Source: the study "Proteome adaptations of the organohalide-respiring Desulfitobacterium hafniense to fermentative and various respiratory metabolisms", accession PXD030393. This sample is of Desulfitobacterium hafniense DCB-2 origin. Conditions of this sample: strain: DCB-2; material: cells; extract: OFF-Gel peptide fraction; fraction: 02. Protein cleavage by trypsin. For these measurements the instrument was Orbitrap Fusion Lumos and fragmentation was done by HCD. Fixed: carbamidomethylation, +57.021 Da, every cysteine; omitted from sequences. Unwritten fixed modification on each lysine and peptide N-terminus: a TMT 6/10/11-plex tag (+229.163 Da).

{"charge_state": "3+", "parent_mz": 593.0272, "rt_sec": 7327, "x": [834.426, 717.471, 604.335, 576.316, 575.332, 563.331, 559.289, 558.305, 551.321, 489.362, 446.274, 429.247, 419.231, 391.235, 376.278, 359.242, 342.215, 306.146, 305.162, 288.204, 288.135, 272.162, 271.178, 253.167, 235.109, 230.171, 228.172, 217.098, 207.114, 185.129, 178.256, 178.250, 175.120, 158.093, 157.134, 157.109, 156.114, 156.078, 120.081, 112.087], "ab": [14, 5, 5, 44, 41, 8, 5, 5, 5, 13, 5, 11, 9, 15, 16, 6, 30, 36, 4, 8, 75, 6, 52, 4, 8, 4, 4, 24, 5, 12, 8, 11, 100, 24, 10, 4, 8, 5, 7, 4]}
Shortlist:
  AM[+15.9949]GVTELLDILK 90%
PTMs: oxidation on M2
Chemical formula: C74[13C]8H143N15[15N]2O23S
Calculated mass: 1776.0473 Da
Matched intensity: 10%
Bonds covered: 5 of 11
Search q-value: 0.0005
Protein: ABC transporter related (Dhaf_4558, B8FWR1)
Protein positions: 113-124
Organism: Desulfitobacterium hafniense
Observed mass: 1776.060 Da
Stretches of unproven order: A1-V4, T5-E6, D9-I10
Ions assigned: 376.278 [y_1], 834.426 [b_6], 489.362 [y_2], 359.242 [y_4++], 604.335 [b_4], 717.471 [y_4], 230.171 [intact tag]